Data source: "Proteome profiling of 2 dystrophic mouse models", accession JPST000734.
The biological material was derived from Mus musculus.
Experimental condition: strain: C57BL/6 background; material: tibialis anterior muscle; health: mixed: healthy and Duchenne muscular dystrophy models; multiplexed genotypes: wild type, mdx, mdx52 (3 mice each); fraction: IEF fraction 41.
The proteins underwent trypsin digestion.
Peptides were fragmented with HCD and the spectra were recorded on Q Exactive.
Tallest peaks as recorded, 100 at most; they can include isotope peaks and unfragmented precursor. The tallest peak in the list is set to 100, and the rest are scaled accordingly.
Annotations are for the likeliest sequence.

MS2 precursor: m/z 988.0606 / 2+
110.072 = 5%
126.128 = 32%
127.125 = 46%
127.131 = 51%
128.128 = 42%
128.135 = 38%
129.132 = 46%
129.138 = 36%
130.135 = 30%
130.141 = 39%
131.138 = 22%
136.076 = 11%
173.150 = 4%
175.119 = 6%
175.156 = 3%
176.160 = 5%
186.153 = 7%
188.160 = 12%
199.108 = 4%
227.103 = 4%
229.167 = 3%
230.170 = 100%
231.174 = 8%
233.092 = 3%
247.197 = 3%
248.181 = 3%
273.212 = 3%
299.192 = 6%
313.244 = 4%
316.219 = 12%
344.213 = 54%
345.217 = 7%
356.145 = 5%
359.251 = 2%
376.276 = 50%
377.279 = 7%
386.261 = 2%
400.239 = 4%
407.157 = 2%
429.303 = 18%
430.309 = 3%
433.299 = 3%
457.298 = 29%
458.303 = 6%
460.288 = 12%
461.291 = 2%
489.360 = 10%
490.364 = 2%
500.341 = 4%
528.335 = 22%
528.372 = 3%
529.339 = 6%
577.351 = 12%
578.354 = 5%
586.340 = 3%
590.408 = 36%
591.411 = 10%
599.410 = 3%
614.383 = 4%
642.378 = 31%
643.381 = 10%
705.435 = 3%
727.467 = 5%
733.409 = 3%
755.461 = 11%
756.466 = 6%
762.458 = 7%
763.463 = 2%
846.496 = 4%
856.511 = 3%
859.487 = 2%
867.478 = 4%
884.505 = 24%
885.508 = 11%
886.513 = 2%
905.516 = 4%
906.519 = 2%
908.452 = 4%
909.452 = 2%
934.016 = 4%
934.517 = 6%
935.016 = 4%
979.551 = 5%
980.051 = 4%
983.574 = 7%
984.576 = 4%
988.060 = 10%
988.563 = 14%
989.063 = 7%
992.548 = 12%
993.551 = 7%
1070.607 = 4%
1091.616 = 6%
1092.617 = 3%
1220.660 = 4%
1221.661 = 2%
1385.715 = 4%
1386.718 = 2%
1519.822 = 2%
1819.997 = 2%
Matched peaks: tag ion = 230.170, b1 = 344.213, reporter ion = 127.131, y1 = 376.276, reporter ion = 129.132, reporter ion = 127.125, reporter ion = 128.128, reporter ion = 130.141, reporter ion = 128.135, reporter ion = 129.138, y3 = 590.408, reporter ion = 126.128, b4 = 642.378, reporter ion = 130.135, b2 = 457.298, b6 = 884.505, b3 = 528.335, reporter ion = 131.138, a2 = 429.303, precursor^2+ isotope = 988.563, a1 = 316.219, y7 = 992.548, b6 isotope = 885.508, b5 = 755.461, y3 isotope = 591.411, b4 isotope = 643.381, precursor^2+ = 988.060, y2 = 489.360, tag ion isotope = 231.174, b7 = 983.574, y5 = 762.458, b1 isotope = 345.217, y1 isotope = 377.279, y7 isotope = 993.551, precursor^2+ 2nd isotope = 989.063, y8 = 1091.616, b5 isotope = 756.466, b2 isotope = 458.303, b3 isotope = 529.339, a5 = 727.467, precursor-NH3^2+ = 979.551, b7 isotope = 984.576, y9 = 1220.660, precursor-NH3^2+ isotope = 980.051, y6 = 905.516, a4 = 614.383, a3 = 500.341, b6-NH3 = 867.478, b8 = 1070.607, b11 = 1385.715, a6 = 856.511, y4 = 705.435, a2 isotope = 430.309, y8 isotope = 1092.617, y1-NH3 = 359.251, b11 isotope = 1386.718, b6 2nd isotope = 886.513, y9 isotope = 1221.661, y5 isotope = 763.463, y2 isotope = 490.364, y6 isotope = 906.519
Plausible peptides: {"(tmt)-NLANLEVSE(me)GDTIK(tmt)": "high, 90%"}
Mods: a TMT 6/10/11-plex tag on the N-terminus, methylation on E9 and a TMT 6/10/11-plex tag on K14
Backbone bonds with an ion: 13 of 13
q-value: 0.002
Protein match: Titin (Ttn, A2ASS6)
Order not fixed by the main ion series: none